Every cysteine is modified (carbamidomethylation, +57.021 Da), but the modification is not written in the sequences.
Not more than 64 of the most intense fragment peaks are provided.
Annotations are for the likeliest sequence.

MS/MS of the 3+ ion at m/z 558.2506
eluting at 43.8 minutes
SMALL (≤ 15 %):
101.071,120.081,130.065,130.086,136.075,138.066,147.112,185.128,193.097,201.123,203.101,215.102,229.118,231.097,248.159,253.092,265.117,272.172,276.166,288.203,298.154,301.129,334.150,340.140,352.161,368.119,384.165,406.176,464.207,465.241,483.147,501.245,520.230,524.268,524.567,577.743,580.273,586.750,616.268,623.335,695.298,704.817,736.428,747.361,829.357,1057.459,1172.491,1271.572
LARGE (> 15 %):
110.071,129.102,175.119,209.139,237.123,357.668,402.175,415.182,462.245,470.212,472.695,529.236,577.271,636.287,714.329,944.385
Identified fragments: 175.119 is y(1); 276.166 is y(2); 462.245 is y(3); 577.271 is y(4); 714.329 is y(5); 357.668 is y(5)^2+; 829.357 is y(6); 415.182 is y(6)^2+; 944.385 is y(7); 472.695 is y(7)^2+; 1057.459 is y(8); 529.236 is y(8)^2+; 1172.491 is y(9); 586.750 is y(9)^2+; 1271.572 is y(10); 636.287 is y(10)^2+; 704.817 is y(11)^2+; 470.212 is y(11)^3+; 524.567 is y(12)^3+; 265.117 is b(2); 402.175 is b(3); 501.245 is b(4); 616.268 is b(5); 406.176 is y(6)-H2O^2+; 520.230 is y(8)-H2O^2+; 577.743 is y(9)-H2O^2+; 384.165 is b(3)-H2O; 237.123 is a(2); 201.123 is int(DI-CO); 215.102 is int(VD); 229.118 is int(DI); 253.092 is int(DH); 301.129 is int(YH); 352.161 is int(HVD); 368.119 is int(N(+0.98)DH); 465.241 is int(HVDI); 483.147 is int(N(+0.98)DHD); 110.071 is imm H; 136.075 is imm Y
Best match: TYHVDIN(+0.98)DHDWTR (99%)
Mods: deamidation on N7
Calculated monoisotopic mass: 1671.7277 Da
Cleavages seen: 12 of 12
Protein match: Semenogelin-2 (SEMG2, Q02383)
Protein positions: 68-80
Residues the ladder does not order: none

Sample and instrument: The sample comes from Homo sapiens. Experimental condition: material: ejaculated spermatozoa. The experiment used HCD for fragmentation.